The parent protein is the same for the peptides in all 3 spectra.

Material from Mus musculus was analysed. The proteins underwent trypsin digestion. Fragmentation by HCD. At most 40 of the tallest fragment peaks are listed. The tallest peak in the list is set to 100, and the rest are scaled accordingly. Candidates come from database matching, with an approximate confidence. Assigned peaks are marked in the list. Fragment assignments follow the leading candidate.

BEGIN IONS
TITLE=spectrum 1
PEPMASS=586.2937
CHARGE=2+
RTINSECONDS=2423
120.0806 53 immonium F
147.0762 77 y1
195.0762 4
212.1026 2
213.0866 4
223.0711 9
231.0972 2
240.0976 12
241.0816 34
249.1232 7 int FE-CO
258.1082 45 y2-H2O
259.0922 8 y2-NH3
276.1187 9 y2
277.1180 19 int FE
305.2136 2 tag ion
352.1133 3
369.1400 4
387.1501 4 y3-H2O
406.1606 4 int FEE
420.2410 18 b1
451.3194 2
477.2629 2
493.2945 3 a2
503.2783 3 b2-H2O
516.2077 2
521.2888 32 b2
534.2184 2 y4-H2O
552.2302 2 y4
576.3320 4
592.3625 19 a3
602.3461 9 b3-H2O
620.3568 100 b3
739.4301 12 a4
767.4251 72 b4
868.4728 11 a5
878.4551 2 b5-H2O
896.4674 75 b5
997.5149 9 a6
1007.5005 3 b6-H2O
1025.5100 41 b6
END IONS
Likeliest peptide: (tmtpro)-DTVFEEQ
Estimated probability: 0.99
Other possibilities: nothing close

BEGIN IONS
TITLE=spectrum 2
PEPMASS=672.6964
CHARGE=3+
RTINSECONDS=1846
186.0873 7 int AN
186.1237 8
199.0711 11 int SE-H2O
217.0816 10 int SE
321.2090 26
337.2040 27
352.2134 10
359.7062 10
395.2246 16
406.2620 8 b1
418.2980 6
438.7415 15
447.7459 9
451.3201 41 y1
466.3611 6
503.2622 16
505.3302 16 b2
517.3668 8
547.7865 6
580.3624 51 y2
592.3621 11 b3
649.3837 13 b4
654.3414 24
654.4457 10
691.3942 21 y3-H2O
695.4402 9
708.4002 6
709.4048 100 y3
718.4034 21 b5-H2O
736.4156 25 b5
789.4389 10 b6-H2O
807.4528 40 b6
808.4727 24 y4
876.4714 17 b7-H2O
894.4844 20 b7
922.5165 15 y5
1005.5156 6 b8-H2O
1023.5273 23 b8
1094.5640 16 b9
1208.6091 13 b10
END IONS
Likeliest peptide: (tmtpro)-TVSGSASEANVEEK(tmtpro)
Estimated probability: 0.99
Other possibilities: nothing close

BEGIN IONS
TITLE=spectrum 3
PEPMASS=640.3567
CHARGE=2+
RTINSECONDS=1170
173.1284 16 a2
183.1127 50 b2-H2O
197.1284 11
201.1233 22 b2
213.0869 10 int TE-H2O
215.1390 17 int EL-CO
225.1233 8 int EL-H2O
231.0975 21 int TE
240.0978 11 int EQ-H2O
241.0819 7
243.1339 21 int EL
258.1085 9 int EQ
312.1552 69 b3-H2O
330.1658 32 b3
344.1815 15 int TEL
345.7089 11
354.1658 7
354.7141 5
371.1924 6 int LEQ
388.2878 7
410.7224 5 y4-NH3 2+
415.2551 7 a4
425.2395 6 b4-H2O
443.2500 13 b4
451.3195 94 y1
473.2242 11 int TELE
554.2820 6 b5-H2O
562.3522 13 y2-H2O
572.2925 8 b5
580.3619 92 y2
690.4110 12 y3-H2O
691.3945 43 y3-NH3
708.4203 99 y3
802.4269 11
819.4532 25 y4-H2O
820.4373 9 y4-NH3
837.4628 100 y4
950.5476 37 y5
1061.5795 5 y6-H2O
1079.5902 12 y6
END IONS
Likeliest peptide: VTELEQEK(tmtpro)
Estimated probability: 0.99
Other possibilities: nothing close

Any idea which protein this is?
Unconventional myosin-Va (Myo5a, Q99104).